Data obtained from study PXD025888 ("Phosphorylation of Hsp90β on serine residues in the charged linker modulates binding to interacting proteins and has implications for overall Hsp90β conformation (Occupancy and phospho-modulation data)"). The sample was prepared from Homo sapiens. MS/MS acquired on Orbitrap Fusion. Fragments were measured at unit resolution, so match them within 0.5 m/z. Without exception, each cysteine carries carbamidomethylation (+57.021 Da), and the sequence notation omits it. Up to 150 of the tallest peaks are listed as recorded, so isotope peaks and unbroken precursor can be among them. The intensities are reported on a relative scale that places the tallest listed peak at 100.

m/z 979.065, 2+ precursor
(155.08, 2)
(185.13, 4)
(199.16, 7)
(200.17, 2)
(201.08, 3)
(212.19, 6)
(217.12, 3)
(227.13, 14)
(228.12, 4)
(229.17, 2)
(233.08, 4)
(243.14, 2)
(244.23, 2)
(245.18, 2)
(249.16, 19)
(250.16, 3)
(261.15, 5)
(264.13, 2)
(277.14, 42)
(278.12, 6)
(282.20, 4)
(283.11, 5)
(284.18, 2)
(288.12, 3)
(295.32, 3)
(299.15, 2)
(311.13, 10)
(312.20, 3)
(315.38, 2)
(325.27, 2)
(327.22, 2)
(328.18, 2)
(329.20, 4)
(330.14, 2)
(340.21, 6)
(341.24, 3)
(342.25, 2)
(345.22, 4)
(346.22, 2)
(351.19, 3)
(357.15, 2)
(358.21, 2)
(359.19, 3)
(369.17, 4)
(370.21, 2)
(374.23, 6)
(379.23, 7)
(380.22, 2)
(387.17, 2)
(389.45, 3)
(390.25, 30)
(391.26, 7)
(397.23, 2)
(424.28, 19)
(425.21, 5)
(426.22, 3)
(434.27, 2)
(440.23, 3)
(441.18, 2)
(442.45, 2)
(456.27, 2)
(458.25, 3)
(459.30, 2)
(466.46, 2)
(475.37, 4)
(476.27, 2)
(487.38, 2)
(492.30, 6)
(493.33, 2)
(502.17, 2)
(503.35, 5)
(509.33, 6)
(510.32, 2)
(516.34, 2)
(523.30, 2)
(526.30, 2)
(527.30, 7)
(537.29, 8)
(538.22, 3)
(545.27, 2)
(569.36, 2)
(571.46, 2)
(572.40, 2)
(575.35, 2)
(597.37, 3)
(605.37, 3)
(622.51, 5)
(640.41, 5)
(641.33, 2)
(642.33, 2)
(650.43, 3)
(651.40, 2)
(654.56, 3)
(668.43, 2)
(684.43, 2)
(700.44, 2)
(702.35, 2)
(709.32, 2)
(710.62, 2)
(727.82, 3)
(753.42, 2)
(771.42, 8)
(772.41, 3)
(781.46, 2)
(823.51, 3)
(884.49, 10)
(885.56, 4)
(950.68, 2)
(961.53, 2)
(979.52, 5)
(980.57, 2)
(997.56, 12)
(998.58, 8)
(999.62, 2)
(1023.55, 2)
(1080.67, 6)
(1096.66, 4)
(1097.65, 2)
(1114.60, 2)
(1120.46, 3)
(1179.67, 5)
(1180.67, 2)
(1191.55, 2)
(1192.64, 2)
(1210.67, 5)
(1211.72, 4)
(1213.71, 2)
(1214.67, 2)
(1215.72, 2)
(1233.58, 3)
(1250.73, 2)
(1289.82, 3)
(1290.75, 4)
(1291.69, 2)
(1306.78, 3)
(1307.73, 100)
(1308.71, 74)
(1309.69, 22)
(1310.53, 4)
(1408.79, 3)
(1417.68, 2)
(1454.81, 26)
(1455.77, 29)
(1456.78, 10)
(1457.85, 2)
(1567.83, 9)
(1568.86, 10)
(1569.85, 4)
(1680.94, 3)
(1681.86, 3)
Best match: YLLLFPNVLLMLSASPR(+10)
Probability correct: 99%
Mods: a heavy SILAC label on R17 | Calculated mass: 1956.1146 Da | Matched intensity: 51% | Source protein: Rho guanine nucleotide exchange factor 7 (ARHGEF7, Q14155) | Protein positions: 500-516 | Measured neutral mass: 1956.115 Da | Order taken from the database: Y1-L2
Peak labels: y(1)+ +R(+10) at 185.13, y(2)+ +P at 282.20, y(3)+ +S at 369.17, y(4)+ +A at 440.23, y(5)+ +S at 527.30, y(6)+ +L at 640.41, y(7)+ +M at 771.42, y(8)+ +L at 884.49, y(9)+ +L at 997.56, y(10)+ +V at 1096.66, y(11)+ +N at 1210.67, y(12)+ +P at 1307.73, y(13)+ +F at 1454.81, y(14)+ +L at 1567.83, y(15)+ +L at 1680.94, b(2)+ +YL at 277.14, b(3)+ +L at 390.25, b(4)+ +L at 503.35, b(5)+ +F at 650.43, y(2)-H2O+ at 264.13, y(3)-H2O+ at 351.19, y(5)-H2O+ at 509.33, y(12)-NH3+ at 1290.75, a(2)+ at 249.16, a(4)+ at 475.37, b(3)+ iso1 at 391.26, y(6)+ iso1 at 641.33, y(7)+ iso1 at 772.41, y(8)+ iso1 at 885.56, y(9)+ iso1 at 998.58, y(10)+ iso1 at 1097.65, y(11)+ iso1 at 1211.72, y(12)-NH3+ iso1 at 1291.69, y(12)+ iso1 at 1308.71, y(14)+ iso1 at 1568.86